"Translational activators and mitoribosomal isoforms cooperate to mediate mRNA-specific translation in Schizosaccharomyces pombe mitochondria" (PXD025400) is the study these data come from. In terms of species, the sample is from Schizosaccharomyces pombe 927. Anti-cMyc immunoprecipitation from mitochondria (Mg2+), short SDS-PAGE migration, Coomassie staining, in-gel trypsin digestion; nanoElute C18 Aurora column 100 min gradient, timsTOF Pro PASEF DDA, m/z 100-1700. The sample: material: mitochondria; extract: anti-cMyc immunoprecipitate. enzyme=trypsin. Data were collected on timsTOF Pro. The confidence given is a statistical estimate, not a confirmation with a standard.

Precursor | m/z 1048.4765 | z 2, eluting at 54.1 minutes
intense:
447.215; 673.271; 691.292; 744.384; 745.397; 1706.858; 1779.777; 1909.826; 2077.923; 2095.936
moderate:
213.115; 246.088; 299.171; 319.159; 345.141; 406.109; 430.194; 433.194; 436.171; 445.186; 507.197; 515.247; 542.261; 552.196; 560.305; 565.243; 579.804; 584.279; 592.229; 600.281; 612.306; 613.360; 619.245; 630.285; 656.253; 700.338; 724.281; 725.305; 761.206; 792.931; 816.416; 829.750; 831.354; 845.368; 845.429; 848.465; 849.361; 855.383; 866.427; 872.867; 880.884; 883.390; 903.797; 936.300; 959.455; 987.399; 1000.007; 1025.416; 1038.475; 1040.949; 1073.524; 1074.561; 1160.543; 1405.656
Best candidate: SVMNC[+57.0215]VSASSNNTPSIQDGK
How sure: very high, 99%
Mass error: +3.5 ppm
Bond coverage: 11 of 19
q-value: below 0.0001
Residues whose order the peaks leave open: S1-V2, M3-C5, S7-A8, P14-S15, D18-K20
Interpreted peaks: y3 = 319.159, y4 = 447.215, y5 = 560.305, y7 = 744.384, y8 = 845.429, y10 = 1073.524, y11 = 1160.543, y14 = 1405.656, y18 = 1909.826, b5 = 592.229, b6 = 691.292, b8 = 849.361, y4-NH3 = 430.194, y17-H2O++ = 880.884, b6-H2O = 673.271, b8-H2O = 831.354, precursor = 2095.936